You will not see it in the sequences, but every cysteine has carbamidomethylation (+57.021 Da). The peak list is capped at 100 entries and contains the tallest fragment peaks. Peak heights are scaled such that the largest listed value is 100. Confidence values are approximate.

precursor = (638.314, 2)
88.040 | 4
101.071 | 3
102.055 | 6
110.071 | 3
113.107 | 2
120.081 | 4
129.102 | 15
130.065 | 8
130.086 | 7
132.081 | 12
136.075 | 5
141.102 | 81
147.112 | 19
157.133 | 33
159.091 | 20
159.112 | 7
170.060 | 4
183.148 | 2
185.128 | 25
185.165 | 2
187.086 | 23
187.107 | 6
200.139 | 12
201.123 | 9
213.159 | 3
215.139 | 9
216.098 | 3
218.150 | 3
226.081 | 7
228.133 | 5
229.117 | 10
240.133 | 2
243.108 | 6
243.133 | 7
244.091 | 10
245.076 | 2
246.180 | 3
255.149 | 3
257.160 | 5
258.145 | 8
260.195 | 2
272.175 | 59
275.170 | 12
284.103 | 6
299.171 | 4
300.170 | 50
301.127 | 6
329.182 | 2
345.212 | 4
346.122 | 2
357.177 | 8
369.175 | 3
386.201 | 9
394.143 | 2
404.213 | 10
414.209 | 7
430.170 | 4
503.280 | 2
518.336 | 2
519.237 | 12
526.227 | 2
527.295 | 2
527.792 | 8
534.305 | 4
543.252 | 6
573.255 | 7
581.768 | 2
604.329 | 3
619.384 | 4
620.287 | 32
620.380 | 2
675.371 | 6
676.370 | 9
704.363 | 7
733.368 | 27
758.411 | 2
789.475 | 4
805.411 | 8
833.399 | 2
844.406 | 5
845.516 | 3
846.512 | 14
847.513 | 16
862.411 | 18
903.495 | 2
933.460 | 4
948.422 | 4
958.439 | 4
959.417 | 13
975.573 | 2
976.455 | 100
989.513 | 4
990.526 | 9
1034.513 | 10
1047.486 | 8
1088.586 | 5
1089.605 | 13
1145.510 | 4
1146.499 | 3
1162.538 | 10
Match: LWNELTDEQK
Probability: 99%
PTMs: none; Calculated monoisotopic mass: 1274.6143 Da; Intensity explained: 54%; Bond coverage: 9 of 9; Species: Nezara viridula
Fragment matches: y8 976.455; a2 272.175; b2 300.170; y5 620.287; y6 733.368; immonium W 159.091; y1 147.112; y7 862.411; y1-H2O 129.102; y8-NH3 959.417; y4 519.237; y2 275.170; internal-NE 244.091; y9 1162.538; y3 404.213; internal-LT 215.139; y3-H2O 386.201; y2-NH3 258.145; internal-NEL 357.177; b3 414.209; y1-NH3 130.086; internal-EL 243.133; internal-NE-H2O 226.081; y9-NH3++ 573.255; immonium E 102.055; b4 543.252; internal-WN 301.127; y7-H2O 844.406; y2-H2O 257.160; y9-NH3 1145.510; internal-WNE 430.170; y8-H2O 958.439; immonium D 88.040; internal-NE-CO 216.098; immonium Q 101.071; internal-DE 245.076; b4-NH3 526.227; y9++ 581.768; internal-TDE 346.122

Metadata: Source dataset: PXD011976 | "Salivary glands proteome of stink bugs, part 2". The analysed material came from Nezara viridula. Proteolysis: trypsin. The instrument was Q Exactive Plus.